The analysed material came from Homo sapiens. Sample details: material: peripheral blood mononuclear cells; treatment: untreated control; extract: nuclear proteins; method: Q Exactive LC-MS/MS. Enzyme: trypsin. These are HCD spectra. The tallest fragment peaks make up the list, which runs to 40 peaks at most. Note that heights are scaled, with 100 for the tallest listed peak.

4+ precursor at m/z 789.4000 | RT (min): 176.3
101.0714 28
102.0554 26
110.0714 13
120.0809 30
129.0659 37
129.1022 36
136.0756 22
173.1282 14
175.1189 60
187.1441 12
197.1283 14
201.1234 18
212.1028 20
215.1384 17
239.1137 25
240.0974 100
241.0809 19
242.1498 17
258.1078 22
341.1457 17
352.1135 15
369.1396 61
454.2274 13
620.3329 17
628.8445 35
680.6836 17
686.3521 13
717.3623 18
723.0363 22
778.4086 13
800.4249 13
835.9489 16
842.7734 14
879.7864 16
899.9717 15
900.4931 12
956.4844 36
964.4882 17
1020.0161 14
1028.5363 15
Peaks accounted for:
- y1 +R, 175.12
- y11++, 628.84
- y12++ +D, 686.35
- y15++ +SVL, 835.95
- y16++ +Q, 899.97
- y17++ +E, 964.49
- y18++ +Q, 1028.54
- y22+++, 842.77
- b2 +EQ, 258.11
- y11-NH3++, 620.33
- y18-NH3++, 1020.02
- b2-H2O, 240.10
- b2-NH3, 241.08
- b3-H2O, 369.14
- a1, 102.06
- internal TL-CO, 187.14
- internal TL-H2O, 197.13
- internal TL, 215.14
- internal LQ, 242.15
- imm. Q, 101.07
Proposed peptides:
1. EQELQ(+0.98)QTLQQEQSVLDQLRGEAEAARR (confidence 25%)
2. EQELQQ(+0.98)TLQQEQSVLDQLRGEAEAARR (confidence 25%)
3. EQELQQTLQ(+0.98)QEQSVLDQLRGEAEAARR (confidence 20%)
4. EQELQQTLQQEQSVLDQLRGEAEAARR at M+1 (confidence 15%)
Source protein: Plectin (PLEC, Q15149) | Protein positions: 2199-2225 | Organism: Homo sapiens | Neutral mass: 3153.571 Da